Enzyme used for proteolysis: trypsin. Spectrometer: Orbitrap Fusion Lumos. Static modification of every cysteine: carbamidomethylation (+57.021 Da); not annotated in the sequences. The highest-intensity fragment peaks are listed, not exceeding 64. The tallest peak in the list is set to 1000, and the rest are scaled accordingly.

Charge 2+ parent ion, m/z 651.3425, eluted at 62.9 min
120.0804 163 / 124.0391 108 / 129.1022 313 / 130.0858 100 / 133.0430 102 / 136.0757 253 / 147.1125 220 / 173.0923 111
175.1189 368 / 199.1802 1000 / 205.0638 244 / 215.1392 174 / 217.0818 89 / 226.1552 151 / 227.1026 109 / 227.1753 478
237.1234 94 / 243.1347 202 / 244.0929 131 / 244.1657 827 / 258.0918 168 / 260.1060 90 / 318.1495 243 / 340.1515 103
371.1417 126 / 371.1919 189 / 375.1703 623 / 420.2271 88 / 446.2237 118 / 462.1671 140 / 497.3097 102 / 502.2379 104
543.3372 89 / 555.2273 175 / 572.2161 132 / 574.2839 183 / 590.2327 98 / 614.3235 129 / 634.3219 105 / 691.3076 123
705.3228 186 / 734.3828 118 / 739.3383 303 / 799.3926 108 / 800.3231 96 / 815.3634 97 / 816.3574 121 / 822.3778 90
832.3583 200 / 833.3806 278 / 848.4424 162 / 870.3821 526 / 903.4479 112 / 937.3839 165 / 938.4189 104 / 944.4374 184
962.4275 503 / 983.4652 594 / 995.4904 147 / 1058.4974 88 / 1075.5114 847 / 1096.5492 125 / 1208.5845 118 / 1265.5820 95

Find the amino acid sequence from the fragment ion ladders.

The precursor's neutral mass is 1300.670 Da, given m/z 651.3425 and charge 2+.

y ladder from the C-terminus, baseline water + proton = 19.018:
y1 147.1125: +128.0947 = K
y2 244.1657: +97.0532 = P
y4 446.2237: +202.0580 = a gap (could be A + M, or D + S, in either order)
y5 574.2839: +128.0602 = Q
y6 705.3228: +131.0389 = M
y7 833.3806: +128.0578 = Q
y8 962.4275: +129.0469 = E
y9 1075.5114: +113.0839 = L/I
Spacing between the final y ion and MH+: 226.17 = maybe L/I + L/I

Together the steps give (226.17 Da)LEQMQ(202.0580 Da)PK, with each open stretch written as its mass. I and L are not distinguished.

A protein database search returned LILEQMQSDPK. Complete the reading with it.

LI weighs 226.168, for the gap of 226.17.
SD weighs 202.059, for the gap of 202.0580.
Peptide mass: 1300.670 Da (calculated).

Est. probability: 99%
Fragment annotation: 129.1022 y1-18 | 130.0858 y1-17 | 147.1125 y1 | 199.1802 a2 | 226.1552 y2-18 | 227.1753 b2 | 244.1657 y2 | 371.1919 internal LEQ | 446.2237 y4 | 462.1671 internal MQSD | 574.2839 y5 | 705.3228 y6 | 815.3634 y7-18 | 816.3574 y7-17 | 833.3806 y7 | 962.4275 y8 | 1075.5114 y9